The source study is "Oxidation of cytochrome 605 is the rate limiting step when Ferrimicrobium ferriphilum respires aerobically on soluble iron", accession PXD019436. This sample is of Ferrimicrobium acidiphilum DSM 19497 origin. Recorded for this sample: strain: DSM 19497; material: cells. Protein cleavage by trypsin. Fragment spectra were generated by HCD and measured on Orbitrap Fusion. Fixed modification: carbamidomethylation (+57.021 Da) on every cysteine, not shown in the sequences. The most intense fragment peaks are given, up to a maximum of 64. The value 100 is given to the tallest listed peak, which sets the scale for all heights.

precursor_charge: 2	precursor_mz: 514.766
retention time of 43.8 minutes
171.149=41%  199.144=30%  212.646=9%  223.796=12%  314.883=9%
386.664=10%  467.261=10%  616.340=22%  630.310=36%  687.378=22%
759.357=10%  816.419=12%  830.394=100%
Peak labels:
mz,ion
630.310,y6
759.357,y7 +E
830.394,y8 +A
199.144,b2 +VV
171.149,a2
Candidate: VVAEPDEAAK (90%)
Mods: none | Matched intensity: 67% | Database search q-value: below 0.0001 | Protein: Carboxymethylenebutenolidase (clcD1, A0A0D8FWP9) | Location: 66-75 | Taxon: Ferrimicrobium acidiphilum